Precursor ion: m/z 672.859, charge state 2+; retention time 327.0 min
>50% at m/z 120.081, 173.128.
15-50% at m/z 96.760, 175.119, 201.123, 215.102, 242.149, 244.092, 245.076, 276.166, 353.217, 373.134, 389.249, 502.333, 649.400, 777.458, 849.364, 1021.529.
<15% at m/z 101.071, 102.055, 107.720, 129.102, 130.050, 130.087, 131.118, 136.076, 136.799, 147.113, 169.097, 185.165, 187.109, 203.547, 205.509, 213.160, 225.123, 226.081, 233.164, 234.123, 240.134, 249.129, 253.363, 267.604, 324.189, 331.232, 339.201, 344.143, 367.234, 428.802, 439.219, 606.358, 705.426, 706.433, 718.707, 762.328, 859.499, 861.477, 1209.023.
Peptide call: [-17.0265]-QIVDEQFLLTR - very high
Molecular formula: C61H97N15O19
Calculated mass: 1343.7085 Da
Explained intensity: 42%
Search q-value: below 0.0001
Protein match: Very long-chain specific acyl-CoA dehydrogenase, mitochondrial (TRIADDRAFT_20833, B3RN56)
Observed mass: 1343.703 Da
Order not fixed by the main ion series: Q1-I2
What each peak is:
175.119 y1
276.166 y2
389.249 y3
502.333 y4
649.400 y5
777.458 y6
1021.529 y8
225.123 b2
324.189 b3
439.219 b4
344.143 int(VDE)
373.134 int(DEQ)
101.071 Q immonium
102.055 E immonium
120.081 F immonium

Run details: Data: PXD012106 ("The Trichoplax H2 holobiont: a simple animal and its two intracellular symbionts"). Origin (species): Trichoplax sp. H2. Sample conditions: material: whole animals. Cleavage enzyme: trypsin. The instrument was Q Exactive, and the fragmentation method was HCD.